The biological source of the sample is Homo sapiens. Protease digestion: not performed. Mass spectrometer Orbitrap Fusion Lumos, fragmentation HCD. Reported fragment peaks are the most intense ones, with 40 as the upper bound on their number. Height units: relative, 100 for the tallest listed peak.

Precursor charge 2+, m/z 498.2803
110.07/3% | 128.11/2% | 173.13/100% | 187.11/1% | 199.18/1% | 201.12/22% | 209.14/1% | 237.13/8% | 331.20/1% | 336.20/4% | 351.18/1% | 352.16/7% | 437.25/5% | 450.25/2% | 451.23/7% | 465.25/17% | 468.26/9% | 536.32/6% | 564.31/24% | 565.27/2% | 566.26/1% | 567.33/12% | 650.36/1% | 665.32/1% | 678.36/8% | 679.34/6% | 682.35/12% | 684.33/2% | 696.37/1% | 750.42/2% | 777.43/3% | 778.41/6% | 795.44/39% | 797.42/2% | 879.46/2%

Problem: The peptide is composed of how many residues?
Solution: Peptide length = 9 residues.

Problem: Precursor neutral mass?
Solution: In daltons, 994.546, from (m/z − 1.00728) × 2.

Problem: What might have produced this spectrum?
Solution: SILDVHVNV (confidence 99%)

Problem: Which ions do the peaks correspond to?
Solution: 110.07: H immonium, 173.13: a2, 201.12: b2, 209.14: int VH-CO, 237.13: int VH, 331.20: y3, 336.20: int VHV, 351.18: int HVN, 352.16: int DVH, 450.25: y4-H2O, 451.23: y4-NH3, 465.25: int LDVH, 468.26: y4, 567.33: y5, 682.35: y6, 777.43: y7-H2O, 778.41: y7-NH3, 795.44: y7

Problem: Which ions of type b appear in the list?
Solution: b2.

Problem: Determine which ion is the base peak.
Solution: At m/z 173.13 the ion is a2, which denotes the first 2 residues (SI), charge 1+, minus CO.